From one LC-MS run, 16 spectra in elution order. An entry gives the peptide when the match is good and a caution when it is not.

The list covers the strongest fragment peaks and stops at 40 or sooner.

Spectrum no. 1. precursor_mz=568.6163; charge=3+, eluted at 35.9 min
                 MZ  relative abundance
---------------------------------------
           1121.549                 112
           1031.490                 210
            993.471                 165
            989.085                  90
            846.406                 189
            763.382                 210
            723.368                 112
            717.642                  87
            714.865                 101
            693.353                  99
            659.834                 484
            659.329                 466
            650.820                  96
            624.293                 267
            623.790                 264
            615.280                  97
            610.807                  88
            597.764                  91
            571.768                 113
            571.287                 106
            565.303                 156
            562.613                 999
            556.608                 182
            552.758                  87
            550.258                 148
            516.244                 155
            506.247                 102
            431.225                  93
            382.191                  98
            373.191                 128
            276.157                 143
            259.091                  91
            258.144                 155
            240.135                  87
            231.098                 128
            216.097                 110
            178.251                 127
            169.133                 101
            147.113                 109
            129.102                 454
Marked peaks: 147.11 is y_1 | 276.16 is y_2 | 506.25 is y_4 | 763.38 is y_6 | 382.19 is y_6^2 | 993.47 is y_8 | 1121.55 is y_9 | 610.81 is y_10^2 | 659.33 is y_11^2 | 723.37 is y_12^2 | 259.09 is b_2 | 129.10 is y_1-H2O | 258.14 is y_2-H2O | 373.19 is y_6-H2O^2 | 552.76 is y_9-NH3^2 | 650.82 is y_11-NH3^2 | 714.87 is y_12-NH3^2 | 565.30 is b_5-H2O | 693.35 is b_6-H2O | 231.10 is a_2 | 562.61 is p-H2O^3 | 659.83 is y_11^2 M+1
Peptide: EEKPVQTEEKTEEK (prob. 99%)
Intensity explained: 65%; Bond coverage: 9 of 13

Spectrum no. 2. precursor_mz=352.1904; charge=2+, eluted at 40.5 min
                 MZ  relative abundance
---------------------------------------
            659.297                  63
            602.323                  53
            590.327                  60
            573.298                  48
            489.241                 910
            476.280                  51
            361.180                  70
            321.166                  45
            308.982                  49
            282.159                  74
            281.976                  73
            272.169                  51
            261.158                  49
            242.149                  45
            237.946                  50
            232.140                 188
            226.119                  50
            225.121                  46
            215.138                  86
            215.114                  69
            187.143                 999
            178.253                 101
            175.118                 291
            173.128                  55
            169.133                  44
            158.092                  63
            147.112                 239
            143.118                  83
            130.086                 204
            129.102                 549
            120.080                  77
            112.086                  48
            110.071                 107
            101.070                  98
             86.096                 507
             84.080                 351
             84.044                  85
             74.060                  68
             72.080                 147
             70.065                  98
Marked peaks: 175.12 is y_1 | 232.14 is y_2 | 361.18 is y_3 | 489.24 is y_5 | 602.32 is y_6 | 215.14 is b_2 | 158.09 is y_1-NH3 | 215.11 is y_2-NH3 | 74.06 is a_1 | 187.14 is a_2 | 242.15 is LGA internal | 84.04 is imm(E-H2O) | 86.10 is imm(L/I) | 112.09 is imm(R-NH3)
Peptide: TLGAEGR (prob. 98%)
Intensity explained: 55%; Bond coverage: 5 of 6

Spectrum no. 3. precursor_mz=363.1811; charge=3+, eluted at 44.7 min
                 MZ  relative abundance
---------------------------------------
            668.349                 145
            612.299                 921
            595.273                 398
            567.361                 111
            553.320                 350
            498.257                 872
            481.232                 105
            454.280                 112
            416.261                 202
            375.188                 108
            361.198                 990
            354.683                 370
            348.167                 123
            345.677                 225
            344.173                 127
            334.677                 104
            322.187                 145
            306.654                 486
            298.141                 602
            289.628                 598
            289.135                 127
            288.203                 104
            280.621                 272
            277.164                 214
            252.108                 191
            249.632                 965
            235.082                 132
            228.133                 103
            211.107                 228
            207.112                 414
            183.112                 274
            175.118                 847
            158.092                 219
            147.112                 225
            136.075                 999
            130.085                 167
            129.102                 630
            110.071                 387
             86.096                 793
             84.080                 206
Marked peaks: 175.12 is y_1 | 288.20 is y_2 | 416.26 is y_3 | 553.32 is y_4 | 277.16 is y_4^2 | 668.35 is y_5 | 334.68 is y_5^2 | 158.09 is y_1-NH3 | 207.11 is a_2 | 86.10 is imm(L/I) | 110.07 is imm(H) | 136.08 is imm(Y)
Peptide: AYNADHQLR (prob. 99%)
Intensity explained: 33%; Bond coverage: 5 of 8

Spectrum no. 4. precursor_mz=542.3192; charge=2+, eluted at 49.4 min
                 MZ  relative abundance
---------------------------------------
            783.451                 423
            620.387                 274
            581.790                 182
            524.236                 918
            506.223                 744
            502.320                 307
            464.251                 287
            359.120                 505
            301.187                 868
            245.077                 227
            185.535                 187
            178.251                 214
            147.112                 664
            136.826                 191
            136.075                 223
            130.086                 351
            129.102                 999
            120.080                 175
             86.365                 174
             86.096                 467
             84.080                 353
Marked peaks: 147.11 is y_1 | 301.19 is y_3 | 464.25 is y_4 | 620.39 is b_5 | 783.45 is b_6 | 129.10 is y_1-H2O | 130.09 is y_1-NH3 | 84.08 is imm(K-NH3) | 86.10 is imm(L/I) | 136.08 is imm(Y)
Peptide: KLQHLYPGK (prob. 90%)
Intensity explained: 56%; Bond coverage: 3 of 8

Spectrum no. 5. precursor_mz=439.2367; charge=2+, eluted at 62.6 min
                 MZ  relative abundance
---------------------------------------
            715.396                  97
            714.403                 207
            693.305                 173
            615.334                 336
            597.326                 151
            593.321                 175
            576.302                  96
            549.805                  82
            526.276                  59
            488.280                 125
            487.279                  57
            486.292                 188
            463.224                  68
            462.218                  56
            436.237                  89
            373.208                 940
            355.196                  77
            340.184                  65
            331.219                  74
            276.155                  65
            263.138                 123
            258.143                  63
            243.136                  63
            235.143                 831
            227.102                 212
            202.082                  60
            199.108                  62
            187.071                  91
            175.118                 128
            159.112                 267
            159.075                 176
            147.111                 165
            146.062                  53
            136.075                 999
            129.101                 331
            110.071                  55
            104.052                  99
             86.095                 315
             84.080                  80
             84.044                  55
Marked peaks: 147.11 is y_1 | 276.16 is y_2 | 373.21 is y_3 | 486.29 is y_4 | 615.33 is y_5 | 714.40 is y_6 | 263.14 is b_2 | 129.10 is y_1-H2O | 258.14 is y_2-H2O | 355.20 is y_3-H2O | 597.33 is y_5-H2O | 235.14 is a_2 | 199.11 is PE-CO internal | 227.10 is PE internal | 243.14 is EL internal | 340.18 is ELP internal | 84.04 is imm(E-H2O) | 84.08 is imm(K-NH3) | 86.10 is imm(L/I) | 136.08 is imm(Y)
Peptide: YVELPEK (prob. 99%)
Intensity explained: 72%; Bond coverage: 6 of 6

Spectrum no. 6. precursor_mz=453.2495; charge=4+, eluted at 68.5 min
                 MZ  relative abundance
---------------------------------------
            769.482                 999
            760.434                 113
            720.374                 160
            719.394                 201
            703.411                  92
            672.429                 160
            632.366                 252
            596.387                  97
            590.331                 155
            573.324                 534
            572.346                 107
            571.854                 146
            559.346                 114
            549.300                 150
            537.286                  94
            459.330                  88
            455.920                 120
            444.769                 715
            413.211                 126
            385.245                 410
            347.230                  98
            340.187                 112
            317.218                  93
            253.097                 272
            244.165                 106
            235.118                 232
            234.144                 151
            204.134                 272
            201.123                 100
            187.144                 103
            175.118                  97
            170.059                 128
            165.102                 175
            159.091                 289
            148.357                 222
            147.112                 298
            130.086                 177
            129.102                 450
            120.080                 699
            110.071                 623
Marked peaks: 147.11 is y_1 | 459.33 is y_4 | 596.39 is y_5 | 129.10 is y_1-H2O | 130.09 is y_1-NH3 | 110.07 is imm(H) | 120.08 is imm(F)
Peptide: FQAVHEFQNLHALKK (prob. 60%)

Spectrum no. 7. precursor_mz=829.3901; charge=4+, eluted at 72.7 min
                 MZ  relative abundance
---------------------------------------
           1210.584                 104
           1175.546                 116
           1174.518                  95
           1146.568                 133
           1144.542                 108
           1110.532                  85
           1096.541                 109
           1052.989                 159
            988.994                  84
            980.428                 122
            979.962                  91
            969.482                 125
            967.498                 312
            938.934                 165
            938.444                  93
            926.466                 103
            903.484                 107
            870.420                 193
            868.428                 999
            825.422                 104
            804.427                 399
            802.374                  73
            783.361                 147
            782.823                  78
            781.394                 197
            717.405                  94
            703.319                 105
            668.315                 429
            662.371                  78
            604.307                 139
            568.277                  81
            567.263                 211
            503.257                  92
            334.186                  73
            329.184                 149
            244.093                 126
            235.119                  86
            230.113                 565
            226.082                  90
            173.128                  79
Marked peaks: 567.26 is y_4 | 668.32 is y_5 | 781.39 is y_6 | 868.43 is y_7 | 967.50 is y_8 | 1096.54 is y_9 | 1210.58 is y_10 | 230.11 is b_2 | 329.18 is b_3 | 662.37 is b_6 | 825.42 is b_7 | 926.47 is b_8 | 1144.54 is b_10 | 938.44 is b_16^2 | 1052.99 is b_18^2 | 1174.52 is b_20^2 | 783.36 is b_20^3 | 804.43 is y_7-CH4SO | 979.96 is b_17-H2O^2 | 980.43 is b_17-NH3^2 | 226.08 is NE-H2O internal | 235.12 is PH internal | 244.09 is NE internal | 334.19 is VPH internal
Peptide: TQVPHVYTMSPTKEEM[+15.9949]TQNEVSITC[+71.0371]M[+15.9949]VK (prob. 75%); TQVPHVYTM[+15.9949]SPTKEEMTQNEVSITC[+71.0371]M[+15.9949]VK (prob. 15%)

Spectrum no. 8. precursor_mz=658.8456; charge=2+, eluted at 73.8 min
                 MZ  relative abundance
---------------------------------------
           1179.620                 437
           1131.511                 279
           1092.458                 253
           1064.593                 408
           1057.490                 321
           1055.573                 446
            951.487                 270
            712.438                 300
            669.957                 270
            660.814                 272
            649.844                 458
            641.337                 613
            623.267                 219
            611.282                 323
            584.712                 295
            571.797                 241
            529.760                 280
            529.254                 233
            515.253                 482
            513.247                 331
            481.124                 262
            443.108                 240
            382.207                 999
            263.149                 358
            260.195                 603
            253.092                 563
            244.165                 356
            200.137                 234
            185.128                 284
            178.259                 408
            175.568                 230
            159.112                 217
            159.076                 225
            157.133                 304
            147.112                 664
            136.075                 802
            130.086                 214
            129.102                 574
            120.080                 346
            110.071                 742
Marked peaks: 147.11 is y_1 | 260.20 is y_2 | 1064.59 is y_9 | 1179.62 is y_10 | 253.09 is b_2 | 1057.49 is b_9 | 129.10 is y_1-H2O | 130.09 is y_1-NH3 | 110.07 is imm(H) | 120.08 is imm(F)
Peptide: HDDEKLTAFLK (prob. 90%)
Intensity explained: 32%; Bond coverage: 4 of 10

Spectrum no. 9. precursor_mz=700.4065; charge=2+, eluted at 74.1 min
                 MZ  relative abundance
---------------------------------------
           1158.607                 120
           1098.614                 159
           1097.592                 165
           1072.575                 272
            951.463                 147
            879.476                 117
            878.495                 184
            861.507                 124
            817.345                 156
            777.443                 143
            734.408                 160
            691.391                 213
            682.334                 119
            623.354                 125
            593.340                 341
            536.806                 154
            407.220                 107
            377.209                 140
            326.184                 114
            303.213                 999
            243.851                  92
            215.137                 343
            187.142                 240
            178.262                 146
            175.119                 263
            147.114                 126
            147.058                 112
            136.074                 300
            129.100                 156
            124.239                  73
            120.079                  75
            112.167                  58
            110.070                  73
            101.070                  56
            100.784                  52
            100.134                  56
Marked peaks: 175.12 is y_1 | 303.21 is y_2 | 878.50 is y_7 | 1072.58 is y_9 | 536.81 is y_9^2 | 593.34 is y_10^2 | 215.14 is b_2 | 623.35 is b_6 | 1097.59 is b_10 | 187.14 is a_2 | 691.39 is p-H2O^2 | 110.07 is imm(H) | 120.08 is imm(F)
Peptide: TILGHTFVLDKR (prob. 99%)
Intensity explained: 55%; Bond coverage: 6 of 11

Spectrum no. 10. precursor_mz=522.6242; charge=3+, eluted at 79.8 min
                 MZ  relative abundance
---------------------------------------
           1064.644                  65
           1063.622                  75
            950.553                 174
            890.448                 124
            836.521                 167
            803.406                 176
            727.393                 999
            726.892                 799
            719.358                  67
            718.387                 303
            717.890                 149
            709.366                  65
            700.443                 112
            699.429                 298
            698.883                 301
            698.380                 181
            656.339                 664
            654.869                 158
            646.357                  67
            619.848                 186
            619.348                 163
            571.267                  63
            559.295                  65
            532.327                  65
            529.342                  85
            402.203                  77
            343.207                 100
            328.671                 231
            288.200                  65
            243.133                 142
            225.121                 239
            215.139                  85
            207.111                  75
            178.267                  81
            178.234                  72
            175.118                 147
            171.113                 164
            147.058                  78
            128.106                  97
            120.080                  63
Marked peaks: 175.12 is y_1 | 288.20 is y_2 | 529.34 is y_4 | 836.52 is y_7 | 950.55 is y_8 | 1063.62 is y_9 | 532.33 is y_9^2 | 619.35 is y_10^2 | 654.87 is y_11^2 | 698.38 is y_12^2 | 726.89 is y_13^2 | 171.11 is b_2 | 646.36 is y_11-NH3^2 | 717.89 is y_13-H2O^2 | 718.39 is y_13-NH3^2 | 619.85 is y_10^2 M+1 | 698.88 is y_12^2 M+1 | 727.39 is y_13^2 M+1
Peptide: IGSAC[+71.0371]LNHGLQILR (prob. 90%)

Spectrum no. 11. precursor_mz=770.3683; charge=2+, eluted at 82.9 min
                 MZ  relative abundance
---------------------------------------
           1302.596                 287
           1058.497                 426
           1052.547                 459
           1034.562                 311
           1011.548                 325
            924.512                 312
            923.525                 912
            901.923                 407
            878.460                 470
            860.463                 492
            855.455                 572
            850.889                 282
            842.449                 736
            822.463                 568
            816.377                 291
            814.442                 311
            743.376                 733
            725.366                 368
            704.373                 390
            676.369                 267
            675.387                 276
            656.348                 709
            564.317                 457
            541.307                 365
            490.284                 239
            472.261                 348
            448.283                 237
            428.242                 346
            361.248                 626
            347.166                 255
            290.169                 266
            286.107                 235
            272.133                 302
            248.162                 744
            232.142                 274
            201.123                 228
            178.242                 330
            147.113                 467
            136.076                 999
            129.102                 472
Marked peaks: 147.11 is y_1 | 248.16 is y_2 | 361.25 is y_3 | 822.46 is y_7 | 923.53 is y_8 | 1052.55 is y_9 | 129.10 is y_1-H2O | 1034.56 is y_9-H2O
Peptide: GDNSNETFSNILTK (prob. 90%)
Intensity explained: 27%; Bond coverage: 6 of 13

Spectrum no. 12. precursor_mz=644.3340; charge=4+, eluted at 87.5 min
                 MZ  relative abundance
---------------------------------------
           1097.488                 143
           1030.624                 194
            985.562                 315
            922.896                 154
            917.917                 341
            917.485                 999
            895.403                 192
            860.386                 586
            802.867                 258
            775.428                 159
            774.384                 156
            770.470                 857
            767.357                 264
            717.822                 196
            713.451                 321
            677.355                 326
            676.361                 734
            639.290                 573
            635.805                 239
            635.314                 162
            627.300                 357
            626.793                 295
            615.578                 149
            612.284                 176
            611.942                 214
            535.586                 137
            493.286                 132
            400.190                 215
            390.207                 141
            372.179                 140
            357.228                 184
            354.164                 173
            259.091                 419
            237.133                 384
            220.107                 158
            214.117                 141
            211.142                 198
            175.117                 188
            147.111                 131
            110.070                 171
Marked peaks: 147.11 is y_1 | 676.36 is y_6 | 775.43 is y_7 | 985.56 is y_9 | 493.29 is y_9^2 | 237.13 is b_2 | 400.19 is b_3 | 110.07 is imm(H)
Peptide: VHYLNPDHEFVHTPLVPFAVDK (prob. 90%)
Intensity explained: 20%; Bond coverage: 6 of 21

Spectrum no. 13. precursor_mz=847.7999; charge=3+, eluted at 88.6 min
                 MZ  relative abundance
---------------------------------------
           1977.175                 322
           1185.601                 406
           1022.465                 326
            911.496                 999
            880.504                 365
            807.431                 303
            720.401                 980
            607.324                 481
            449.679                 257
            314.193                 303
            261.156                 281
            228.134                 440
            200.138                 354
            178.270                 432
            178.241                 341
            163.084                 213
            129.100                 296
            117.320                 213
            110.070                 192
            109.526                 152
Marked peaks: 261.16 is y_2 | 911.50 is y_16^2 | 228.13 is b_2 | 607.32 is b_5 | 720.40 is b_6 | 200.14 is a_2 | 110.07 is imm(H)
Peptide: NIIHELPPTNQVLSLHTM(ox)LLNK (prob. 60%)

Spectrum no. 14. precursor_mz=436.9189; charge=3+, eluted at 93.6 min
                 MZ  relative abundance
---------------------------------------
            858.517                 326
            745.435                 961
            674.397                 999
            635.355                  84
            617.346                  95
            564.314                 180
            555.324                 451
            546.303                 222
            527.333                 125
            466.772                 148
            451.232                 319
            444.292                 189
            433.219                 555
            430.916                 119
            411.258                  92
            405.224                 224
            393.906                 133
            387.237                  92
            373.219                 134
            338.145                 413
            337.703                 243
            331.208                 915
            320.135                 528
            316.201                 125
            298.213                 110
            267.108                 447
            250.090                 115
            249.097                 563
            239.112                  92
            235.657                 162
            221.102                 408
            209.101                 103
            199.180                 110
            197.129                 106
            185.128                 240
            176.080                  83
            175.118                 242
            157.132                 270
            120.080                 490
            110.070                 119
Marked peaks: 175.12 is y_1 | 564.31 is y_4 | 298.21 is b_3 | 745.44 is b_6 | 373.22 is b_6^2 | 546.30 is y_4-H2O | 199.18 is a_2 | 430.92 is p-H2O^3 | 433.22 is REF internal | 120.08 is imm(F)
Peptide: LIAYQREFLR (prob. 80%)

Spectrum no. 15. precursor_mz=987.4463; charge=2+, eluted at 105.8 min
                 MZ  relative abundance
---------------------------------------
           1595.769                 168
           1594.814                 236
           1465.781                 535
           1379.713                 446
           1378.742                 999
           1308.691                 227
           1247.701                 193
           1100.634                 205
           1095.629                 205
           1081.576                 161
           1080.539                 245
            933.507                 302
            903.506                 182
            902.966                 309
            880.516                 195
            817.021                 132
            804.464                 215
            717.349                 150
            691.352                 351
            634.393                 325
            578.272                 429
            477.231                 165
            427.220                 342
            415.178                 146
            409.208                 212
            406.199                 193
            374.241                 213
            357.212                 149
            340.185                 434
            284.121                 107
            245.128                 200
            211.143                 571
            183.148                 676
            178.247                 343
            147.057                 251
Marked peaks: 406.20 is y_4 | 477.23 is y_5 | 578.27 is y_6 | 691.35 is y_7 | 933.51 is y_9 | 1080.54 is y_10 | 1308.69 is y_12
Peptide: TGC[+71.0371]GEM[+15.9949]DLFEILTAGSDK (prob. 90%)

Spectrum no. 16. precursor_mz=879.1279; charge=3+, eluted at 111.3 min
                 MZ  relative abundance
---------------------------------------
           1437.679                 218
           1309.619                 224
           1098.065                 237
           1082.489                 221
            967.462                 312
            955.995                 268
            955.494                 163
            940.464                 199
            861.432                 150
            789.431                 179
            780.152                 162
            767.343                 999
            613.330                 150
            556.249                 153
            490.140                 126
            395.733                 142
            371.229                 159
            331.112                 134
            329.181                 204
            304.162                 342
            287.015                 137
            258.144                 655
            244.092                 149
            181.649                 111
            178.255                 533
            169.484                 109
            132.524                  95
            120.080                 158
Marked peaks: 304.16 is y_2 | 556.25 is y_4 | 767.34 is y_6 | 967.46 is y_8 | 1082.49 is y_9 | 1309.62 is y_11 | 1437.68 is y_12 | 258.14 is b_3 | 371.23 is b_4 | 329.18 is TIN internal
Peptide: SGLLATTINTLLQNLDSIPNHDER (prob. 90%)
Intensity explained: 52%; Bond coverage: 9 of 23

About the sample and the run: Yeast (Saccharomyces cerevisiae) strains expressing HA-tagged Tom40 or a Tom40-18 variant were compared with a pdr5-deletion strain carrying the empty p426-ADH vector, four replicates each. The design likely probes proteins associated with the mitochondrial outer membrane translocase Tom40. The sample: organism: Saccharomyces cerevisiae. Cleaved with trypsin. The spectra were recorded with HCD fragmentation.